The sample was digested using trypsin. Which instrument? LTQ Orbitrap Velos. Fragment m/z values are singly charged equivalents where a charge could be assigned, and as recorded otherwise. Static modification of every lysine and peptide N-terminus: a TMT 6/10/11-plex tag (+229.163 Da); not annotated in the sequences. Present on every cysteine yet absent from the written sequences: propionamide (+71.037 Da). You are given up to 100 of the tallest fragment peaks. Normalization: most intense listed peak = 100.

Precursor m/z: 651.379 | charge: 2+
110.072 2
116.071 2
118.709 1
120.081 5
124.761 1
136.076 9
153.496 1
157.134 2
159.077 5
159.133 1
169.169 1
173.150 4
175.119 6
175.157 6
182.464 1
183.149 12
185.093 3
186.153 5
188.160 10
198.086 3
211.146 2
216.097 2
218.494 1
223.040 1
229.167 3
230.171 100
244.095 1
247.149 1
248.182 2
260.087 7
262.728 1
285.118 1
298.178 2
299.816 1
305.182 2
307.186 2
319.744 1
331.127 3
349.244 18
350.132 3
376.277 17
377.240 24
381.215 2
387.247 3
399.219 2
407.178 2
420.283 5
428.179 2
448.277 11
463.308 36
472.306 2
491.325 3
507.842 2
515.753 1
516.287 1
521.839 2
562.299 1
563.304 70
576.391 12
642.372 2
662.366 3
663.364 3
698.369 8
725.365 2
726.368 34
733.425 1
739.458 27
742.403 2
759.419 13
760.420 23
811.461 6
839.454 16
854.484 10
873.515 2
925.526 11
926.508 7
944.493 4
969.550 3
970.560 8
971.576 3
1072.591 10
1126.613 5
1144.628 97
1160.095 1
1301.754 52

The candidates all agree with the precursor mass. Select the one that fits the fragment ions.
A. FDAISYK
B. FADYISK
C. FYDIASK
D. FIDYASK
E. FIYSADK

B; FADYISK. Matched b and y ions: 5 for A, 11 for B, 5 for C, 5 for D and 4 for E.

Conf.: 0.99
Annotation: 230.171 -> intact tag, 563.304 -> b3, 1301.754 -> precursor, 463.308 -> y2, 726.368 -> b4, 739.458 -> y4, 377.240 -> b1, 349.244 -> a1, 376.277 -> y1, 839.454 -> b5, 576.391 -> y3, 925.526 -> y6, 448.277 -> b2, 854.484 -> y5, 136.076 -> Imm-Y, 698.369 -> a4, 811.461 -> a5, 120.081 -> Imm-F, 420.283 -> a2, 642.372 -> precursor-H2O^2